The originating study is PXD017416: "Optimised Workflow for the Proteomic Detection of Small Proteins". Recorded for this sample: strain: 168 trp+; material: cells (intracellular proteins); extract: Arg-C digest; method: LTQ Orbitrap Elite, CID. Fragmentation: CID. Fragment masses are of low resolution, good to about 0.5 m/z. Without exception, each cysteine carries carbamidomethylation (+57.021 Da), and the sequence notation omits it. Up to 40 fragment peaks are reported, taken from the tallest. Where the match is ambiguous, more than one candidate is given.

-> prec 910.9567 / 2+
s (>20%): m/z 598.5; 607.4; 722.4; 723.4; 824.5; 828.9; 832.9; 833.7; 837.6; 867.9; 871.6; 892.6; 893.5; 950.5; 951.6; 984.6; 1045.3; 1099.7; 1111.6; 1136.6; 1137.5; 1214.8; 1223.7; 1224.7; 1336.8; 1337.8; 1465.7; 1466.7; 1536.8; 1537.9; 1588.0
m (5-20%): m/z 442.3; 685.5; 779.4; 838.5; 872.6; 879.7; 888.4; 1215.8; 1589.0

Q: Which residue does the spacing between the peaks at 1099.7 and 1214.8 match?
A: Spacing 115.1 -> aspartate (D), residue mass 115.0.

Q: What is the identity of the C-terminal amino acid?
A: It is lysine (K).

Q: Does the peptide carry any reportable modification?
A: No.

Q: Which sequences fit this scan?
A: GVKAELSWLDDLMESK - almost certain

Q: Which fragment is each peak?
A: 1223.7 [y(10)]; 1224.7 [y(10) 13C]; 950.5 [y(8)]; 837.6 [y(7)]; 1136.6 [y(9)]; 1336.8 [y(11)]; 1536.8 [y(13)]; 722.4 [y(6)]; 832.9 [y(14)^2]; 1099.7 [b(10)]; 1137.5 [y(9) 13C]; 1465.7 [y(12)]; 871.6 [b(8)]; 1337.8 [y(11) 13C]; 984.6 [b(9)]; 1214.8 [b(11)]; 598.5 [b(6)]; 1537.9 [y(13) 13C]; 951.6 [y(8) 13C]; 607.4 [y(5)]; 723.4 [y(6) 13C]; 1466.7 [y(12) 13C]; 1588.0 [b(14)]; 1215.8 [b(11) 13C]; 685.5 [b(7)]; 1589.0 [b(14) 13C]; 872.6 [b(8) 13C]; 838.5 [y(7) 13C]

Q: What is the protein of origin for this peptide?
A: Uncharacterized protein YlbA (ylbA, O34743), residues 11 to 26.